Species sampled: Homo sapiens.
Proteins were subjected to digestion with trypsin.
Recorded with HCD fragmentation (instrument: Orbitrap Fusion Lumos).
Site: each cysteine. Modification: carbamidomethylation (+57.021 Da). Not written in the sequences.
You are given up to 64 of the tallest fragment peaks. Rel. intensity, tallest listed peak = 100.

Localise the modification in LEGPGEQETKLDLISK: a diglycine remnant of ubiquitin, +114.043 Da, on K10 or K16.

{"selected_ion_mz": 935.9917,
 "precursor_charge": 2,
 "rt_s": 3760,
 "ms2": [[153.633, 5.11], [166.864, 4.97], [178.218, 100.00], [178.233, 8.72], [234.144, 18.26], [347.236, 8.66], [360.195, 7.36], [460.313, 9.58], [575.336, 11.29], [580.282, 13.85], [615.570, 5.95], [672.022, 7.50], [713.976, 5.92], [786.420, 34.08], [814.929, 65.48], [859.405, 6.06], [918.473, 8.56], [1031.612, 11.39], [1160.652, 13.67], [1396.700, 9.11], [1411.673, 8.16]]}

K10 carries the modification: LEGPGEQETK(gg)LDLISK. A fit to y2 at 234.144, y4 at 460.313 and y5 at 575.336 is obtained with K10 and not with K16.

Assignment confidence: 0.99
Marked peaks: 234.14 y2 | 460.31 y4 | 575.34 y5 | 786.42 y13 2+ | 814.93 y14 2+ | 1031.61 y8 | 1160.65 y9 | 1411.67 b12